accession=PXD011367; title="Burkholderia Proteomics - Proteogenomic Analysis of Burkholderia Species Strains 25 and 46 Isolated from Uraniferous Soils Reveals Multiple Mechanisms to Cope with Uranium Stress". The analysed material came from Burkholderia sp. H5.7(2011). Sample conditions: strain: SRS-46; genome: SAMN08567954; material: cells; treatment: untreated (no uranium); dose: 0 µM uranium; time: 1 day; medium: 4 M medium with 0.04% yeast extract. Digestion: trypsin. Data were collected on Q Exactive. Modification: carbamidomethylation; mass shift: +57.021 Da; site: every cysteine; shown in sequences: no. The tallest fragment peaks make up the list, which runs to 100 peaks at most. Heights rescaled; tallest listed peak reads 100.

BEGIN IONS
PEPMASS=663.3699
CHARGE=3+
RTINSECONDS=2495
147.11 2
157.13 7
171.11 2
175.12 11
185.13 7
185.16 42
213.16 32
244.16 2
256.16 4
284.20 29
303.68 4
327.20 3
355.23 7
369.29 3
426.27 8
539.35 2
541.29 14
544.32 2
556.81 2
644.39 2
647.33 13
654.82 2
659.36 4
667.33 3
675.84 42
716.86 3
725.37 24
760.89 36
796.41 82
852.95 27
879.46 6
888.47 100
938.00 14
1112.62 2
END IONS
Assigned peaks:
- y1, 175.12
- y10++, 541.29
- y12++, 647.33
- y13++, 675.84
- y14++, 725.37
- y15++, 760.89
- y16++, 796.41
- y17++, 852.95
- y18++, 888.47
- y19++, 938.00
- b2, 213.16
- b3, 284.20
- b6, 539.35
- y13-NH3++, 667.33
- y14-NH3++, 716.86
- y18-H2O++, 879.46
- a2, 185.16
- AI-CO internal, 157.13
- VA internal, 171.11
- AI internal, 185.13
- AIA internal, 256.16
- AIAA internal, 327.20
- VAIA internal, 355.23
Peptide candidates:
1. IVAIAAVGPDRFGTGSTSIR	confident, 99%
Mods: none
Calculated monoisotopic mass: 1987.0851 Da
Matched intensity: 94%
Bonds covered: 10 of 19
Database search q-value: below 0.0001
Neutral mass: 1987.088 Da
Order not fixed by the main ion series: P9-D10, R11-I19